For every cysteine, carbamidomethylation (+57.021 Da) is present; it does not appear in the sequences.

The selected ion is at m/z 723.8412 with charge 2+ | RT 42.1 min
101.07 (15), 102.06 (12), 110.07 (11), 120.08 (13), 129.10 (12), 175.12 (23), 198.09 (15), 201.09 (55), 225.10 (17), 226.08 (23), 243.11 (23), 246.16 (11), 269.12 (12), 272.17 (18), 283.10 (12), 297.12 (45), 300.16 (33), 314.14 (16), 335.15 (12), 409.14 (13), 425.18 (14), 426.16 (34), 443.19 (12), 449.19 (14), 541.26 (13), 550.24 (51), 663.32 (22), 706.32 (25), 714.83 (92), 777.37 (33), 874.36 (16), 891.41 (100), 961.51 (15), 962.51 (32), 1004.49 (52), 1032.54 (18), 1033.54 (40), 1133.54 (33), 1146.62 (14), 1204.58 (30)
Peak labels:
* 175.12 = y1
* 335.15 = y2
* 449.19 = y3
* 550.24 = y4
* 663.32 = y5
* 777.37 = y6
* 891.41 = y7
* 1004.49 = y8
* 1133.54 = y9
* 1204.58 = y10
* 243.11 = b2
* 314.14 = b3
* 443.19 = b4
* 225.10 = b2-H2O
* 226.08 = b2-NH3
* 297.12 = b3-NH3
* 425.18 = b4-H2O
* 426.16 = b4-NH3
* 101.07 = a1
* 714.83 = p-H2O^2
* 201.09 = int AE
* 102.06 = imm(E)
Peptide: QNAEINNITNCR - 99%
PTMs: only the fixed ones; Theoretical neutral mass: 1445.6681 Da; Precursor error: -0.2 ppm; Matched intensity: 69%; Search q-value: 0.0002; Source protein: C3H1-type domain-containing protein (AXG93_1278s1110, A0A176WS34); Position in protein: 615-626; Taxon: Marchantia polymorpha; Measured neutral mass: 1445.668 Da; Order not shown by the fragments: Q1-N2

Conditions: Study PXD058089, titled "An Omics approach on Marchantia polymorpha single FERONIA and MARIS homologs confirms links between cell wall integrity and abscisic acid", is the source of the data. The sample analysed here came from Marchantia polymorpha. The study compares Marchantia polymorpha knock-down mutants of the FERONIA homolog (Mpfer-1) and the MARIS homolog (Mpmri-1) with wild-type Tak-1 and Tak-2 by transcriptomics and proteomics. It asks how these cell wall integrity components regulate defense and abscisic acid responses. Sample conditions: run type: fraction series; material: thallus with rhizoids; pooled conditions: Tak-1, Tak-2, Mpfer-1, Mpmri-1; extract: strong cation exchange fractionation; fraction: SCX fraction 5. Enzyme: trypsin. Acquisition: HCD on Q Exactive Plus.